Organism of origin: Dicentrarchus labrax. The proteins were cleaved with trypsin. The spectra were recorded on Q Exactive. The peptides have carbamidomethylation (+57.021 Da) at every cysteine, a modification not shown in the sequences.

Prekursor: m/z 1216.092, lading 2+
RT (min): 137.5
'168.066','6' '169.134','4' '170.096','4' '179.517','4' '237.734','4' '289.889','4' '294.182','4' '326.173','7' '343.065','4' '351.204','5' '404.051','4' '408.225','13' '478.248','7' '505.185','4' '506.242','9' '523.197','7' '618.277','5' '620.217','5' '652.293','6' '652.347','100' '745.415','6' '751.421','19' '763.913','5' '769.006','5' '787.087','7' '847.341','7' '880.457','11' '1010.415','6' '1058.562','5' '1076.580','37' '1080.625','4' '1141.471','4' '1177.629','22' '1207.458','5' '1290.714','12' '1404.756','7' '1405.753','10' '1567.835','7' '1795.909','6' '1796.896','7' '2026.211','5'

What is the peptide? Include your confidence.
AGSCFINNYNITPVEVPFGGFK (confident, 99%)

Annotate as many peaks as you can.
652.347 y6+, 1076.580 y10+, 1177.629 y11+, 751.421 y7+, 408.225 y4+, 1290.714 y12+, 880.457 y8+, 1405.753 y13+ 13C, 506.242 internal PFGGF, 523.197 b5+, 326.173 internal PVE, 1404.756 y13+, 847.341 b8-NH3+, 1010.415 b9-NH3+, 1795.909 y16+, 618.277 b6-H2O+, 1058.562 y10-H2O+, 351.204 y3+, 1141.471 b10+, 294.182 y2+, 505.185 b5-H2O+

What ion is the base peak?
m/z 652.347 is due to y6+, that is, the last 6 residues (PFGGFK), charge 1+.

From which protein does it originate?
Aldehyde dehydrogenase 9 family, member A1b (A0A8P4KI66), residues 492 to 513 (not unique: other genes encoding it, 2).

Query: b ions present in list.
b5 and b10.